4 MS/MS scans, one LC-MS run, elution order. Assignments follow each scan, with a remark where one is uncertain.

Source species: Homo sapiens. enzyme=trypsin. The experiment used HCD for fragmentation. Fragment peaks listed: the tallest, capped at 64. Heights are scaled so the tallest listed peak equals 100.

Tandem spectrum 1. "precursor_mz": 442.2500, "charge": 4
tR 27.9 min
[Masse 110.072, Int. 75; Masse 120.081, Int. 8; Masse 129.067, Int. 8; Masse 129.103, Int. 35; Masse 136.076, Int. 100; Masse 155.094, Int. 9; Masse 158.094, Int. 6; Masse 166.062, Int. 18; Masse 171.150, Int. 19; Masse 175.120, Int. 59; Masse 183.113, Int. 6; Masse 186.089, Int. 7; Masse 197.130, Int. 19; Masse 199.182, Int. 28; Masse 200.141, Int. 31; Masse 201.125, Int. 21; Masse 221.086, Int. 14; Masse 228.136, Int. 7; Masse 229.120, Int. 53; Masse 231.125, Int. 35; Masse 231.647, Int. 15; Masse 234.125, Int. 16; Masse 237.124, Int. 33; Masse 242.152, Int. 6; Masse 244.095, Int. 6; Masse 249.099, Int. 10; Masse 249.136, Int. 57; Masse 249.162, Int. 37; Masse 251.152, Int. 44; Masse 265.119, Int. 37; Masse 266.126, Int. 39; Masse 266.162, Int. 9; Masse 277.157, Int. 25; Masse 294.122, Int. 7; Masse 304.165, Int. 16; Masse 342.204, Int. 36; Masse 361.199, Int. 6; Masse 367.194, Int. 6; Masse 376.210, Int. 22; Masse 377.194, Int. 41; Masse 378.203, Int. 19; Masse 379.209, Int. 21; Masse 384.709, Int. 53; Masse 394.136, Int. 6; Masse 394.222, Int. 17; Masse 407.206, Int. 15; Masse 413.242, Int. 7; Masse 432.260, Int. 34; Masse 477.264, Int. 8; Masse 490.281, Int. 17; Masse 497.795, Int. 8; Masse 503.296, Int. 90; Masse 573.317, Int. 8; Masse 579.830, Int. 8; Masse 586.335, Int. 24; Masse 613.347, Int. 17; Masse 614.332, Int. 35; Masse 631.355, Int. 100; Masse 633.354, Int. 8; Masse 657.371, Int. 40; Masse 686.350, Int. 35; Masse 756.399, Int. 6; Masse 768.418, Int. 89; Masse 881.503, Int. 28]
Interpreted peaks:
110.07 → H immonium
136.08 → Y immonium
158.09 → y1-NH3
175.12 → y1
200.14 → internal AK
237.12 → internal TY-CO
249.14 → b2-NH3
249.16 → internal YL-CO
251.15 → internal IH
265.12 → internal TY
266.13 → internal HQ
266.16 → b2
277.16 → internal YL
304.17 → y2
377.19 → b3-H2O
378.20 → internal ITY
379.21 → b9^3
384.71 → y6^2
432.26 → y3
490.28 → b4-H2O
497.80 → y8^2
503.30 → y4
613.35 → y5-H2O
614.33 → y5-NH3
631.36 → y5
768.42 → y6
881.50 → y7
Ranked matches: {"KHQ(deam)ITYLIHQAKER": "leaning", "KHQITYLIHQAKER picked at isotope +1": "doubtful"}
The extra dalton could be deamidation or an isotope peak.
Protein: Proline-rich protein PRCC (PRCC, Q92733)

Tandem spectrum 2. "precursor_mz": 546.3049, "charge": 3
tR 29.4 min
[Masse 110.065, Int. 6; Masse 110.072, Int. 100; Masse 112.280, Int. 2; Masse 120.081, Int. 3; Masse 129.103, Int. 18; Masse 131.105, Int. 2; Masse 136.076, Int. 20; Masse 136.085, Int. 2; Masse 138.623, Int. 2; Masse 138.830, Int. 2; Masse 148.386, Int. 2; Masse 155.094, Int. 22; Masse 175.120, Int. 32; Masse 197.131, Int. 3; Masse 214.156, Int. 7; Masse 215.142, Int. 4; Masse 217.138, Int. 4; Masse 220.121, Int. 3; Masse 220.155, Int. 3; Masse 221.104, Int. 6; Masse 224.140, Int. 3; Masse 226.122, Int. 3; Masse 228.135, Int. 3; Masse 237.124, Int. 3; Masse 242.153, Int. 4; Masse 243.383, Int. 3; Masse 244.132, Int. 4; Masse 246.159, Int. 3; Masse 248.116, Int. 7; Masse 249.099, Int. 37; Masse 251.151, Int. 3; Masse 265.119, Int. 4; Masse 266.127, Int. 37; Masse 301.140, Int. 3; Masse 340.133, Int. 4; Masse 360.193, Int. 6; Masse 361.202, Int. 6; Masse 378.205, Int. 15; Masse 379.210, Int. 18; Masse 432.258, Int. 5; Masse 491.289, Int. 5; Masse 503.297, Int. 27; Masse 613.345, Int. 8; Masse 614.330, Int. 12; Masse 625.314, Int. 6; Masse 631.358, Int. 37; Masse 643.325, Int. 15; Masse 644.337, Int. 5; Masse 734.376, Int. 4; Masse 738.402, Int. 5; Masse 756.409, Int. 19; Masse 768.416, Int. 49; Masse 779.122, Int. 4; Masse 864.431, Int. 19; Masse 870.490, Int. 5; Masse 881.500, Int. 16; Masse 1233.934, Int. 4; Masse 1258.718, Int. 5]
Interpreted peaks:
110.07 → H immonium
136.08 → Y immonium
175.12 → y1
197.13 → internal IT-H2O
214.16 → internal QI-CO
215.14 → internal IT
237.12 → internal TY-CO
242.15 → internal QI
248.12 → b2-H2O
249.10 → b2-NH3
251.15 → internal IH
265.12 → internal TY
266.13 → b2
360.19 → internal ITY-H2O
361.20 → b3-H2O
378.21 → internal ITY
379.21 → b3
432.26 → y3
491.29 → internal ITYL
503.30 → y4
613.35 → y5-H2O
614.33 → y5-NH3
625.31 → b5-H2O
631.36 → y5
643.33 → b5
738.40 → b6-H2O
756.41 → b6
768.42 → y6
881.50 → y7
Ranked matches: {"HQITYLIHQAKER": "confident"}
Mods: none | Precursor error: +5.1 ppm | Protein: Proline-rich protein PRCC (PRCC, Q92733)

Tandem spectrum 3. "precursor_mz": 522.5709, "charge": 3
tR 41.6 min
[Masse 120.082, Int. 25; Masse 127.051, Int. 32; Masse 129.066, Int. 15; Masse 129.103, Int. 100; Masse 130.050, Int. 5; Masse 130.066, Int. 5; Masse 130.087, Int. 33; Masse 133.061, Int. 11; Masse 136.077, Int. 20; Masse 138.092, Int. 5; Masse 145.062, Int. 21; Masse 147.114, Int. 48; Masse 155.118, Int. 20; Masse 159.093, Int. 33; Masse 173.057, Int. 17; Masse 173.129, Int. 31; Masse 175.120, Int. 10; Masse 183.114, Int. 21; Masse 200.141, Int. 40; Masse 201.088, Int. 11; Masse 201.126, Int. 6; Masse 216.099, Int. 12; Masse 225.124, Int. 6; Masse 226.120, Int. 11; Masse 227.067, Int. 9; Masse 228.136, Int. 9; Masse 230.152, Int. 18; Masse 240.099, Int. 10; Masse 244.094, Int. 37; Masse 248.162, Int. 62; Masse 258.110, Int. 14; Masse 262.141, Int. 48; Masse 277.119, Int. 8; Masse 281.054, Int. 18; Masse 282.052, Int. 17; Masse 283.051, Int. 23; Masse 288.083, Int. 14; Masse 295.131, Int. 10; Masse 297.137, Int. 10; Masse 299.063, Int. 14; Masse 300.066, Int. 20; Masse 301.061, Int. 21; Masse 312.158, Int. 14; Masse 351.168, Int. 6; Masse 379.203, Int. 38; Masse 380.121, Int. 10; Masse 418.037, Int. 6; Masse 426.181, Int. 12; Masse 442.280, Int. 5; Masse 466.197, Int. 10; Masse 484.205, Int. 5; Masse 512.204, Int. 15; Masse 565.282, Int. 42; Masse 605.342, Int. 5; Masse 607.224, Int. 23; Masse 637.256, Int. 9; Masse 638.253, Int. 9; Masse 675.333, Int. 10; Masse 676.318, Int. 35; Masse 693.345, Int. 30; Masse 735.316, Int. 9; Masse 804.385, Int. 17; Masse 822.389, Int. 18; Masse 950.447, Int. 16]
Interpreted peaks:
129.10 → y1-H2O
130.09 → y1-NH3
145.06 → a2
147.11 → y1
159.09 → W immonium
173.06 → b2
216.10 → internal SGA
230.15 → y2-H2O
248.16 → y2
258.11 → internal GAQ(deam)
288.08 → b3
379.20 → y3
512.20 → b5-NH3
565.28 → y4
675.33 → y5-H2O
676.32 → y5-NH3
693.35 → y5
804.39 → y6-H2O
822.39 → y6
950.45 → y8
Ranked matches: {"GDDQLSGAQ(deam)QWMTK": "confident"}
Mods: deamidation on Q9 | Precursor error: +5.2 ppm | Protein: Proline-rich protein PRCC (PRCC, Q92733)

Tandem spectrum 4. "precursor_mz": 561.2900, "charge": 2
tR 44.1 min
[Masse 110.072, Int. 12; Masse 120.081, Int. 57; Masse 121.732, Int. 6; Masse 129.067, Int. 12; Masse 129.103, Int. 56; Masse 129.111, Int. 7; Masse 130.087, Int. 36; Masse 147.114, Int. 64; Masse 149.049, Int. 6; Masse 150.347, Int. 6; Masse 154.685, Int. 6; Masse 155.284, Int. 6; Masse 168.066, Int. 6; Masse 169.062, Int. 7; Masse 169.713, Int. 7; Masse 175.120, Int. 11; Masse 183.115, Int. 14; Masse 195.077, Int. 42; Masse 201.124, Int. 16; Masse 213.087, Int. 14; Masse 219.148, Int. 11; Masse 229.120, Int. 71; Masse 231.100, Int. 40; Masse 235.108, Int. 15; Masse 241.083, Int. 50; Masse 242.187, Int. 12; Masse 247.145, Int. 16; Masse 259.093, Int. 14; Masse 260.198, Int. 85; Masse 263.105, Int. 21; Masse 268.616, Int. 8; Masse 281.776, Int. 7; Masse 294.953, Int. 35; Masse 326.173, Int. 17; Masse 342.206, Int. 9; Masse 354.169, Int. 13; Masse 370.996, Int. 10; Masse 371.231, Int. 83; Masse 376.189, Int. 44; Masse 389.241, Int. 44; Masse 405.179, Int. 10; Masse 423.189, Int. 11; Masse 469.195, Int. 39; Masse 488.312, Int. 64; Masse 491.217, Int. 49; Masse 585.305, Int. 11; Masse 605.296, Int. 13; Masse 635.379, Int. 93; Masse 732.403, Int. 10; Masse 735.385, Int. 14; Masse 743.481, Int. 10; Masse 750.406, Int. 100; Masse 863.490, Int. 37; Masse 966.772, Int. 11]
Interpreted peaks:
120.08 → F immonium
129.10 → y1-H2O
130.09 → y1-NH3
147.11 → y1
201.12 → internal IN(deam)-CO
219.15 → internal FV-CO
229.12 → internal IN(deam)
231.10 → a2
235.11 → internal N(deam)F-CO
241.08 → b2-H2O
242.19 → y2-H2O
247.15 → internal FV
259.09 → b2
260.20 → y2
263.11 → internal N(deam)F
342.21 → internal VEI
354.17 → b3-H2O
371.23 → y3-H2O
376.19 → internal IN(deam)F
389.24 → y3
469.20 → b4-H2O
488.31 → y4
491.22 → internal N(deam)FVE
635.38 → y5
732.40 → y6-H2O
750.41 → y6
863.49 → y7
Ranked matches: {"EEIN(deam)FVEIK": "confident"}
Mods: deamidation on N4 | Precursor error: +0.2 ppm | Protein: Proline-rich protein PRCC (PRCC, Q92733)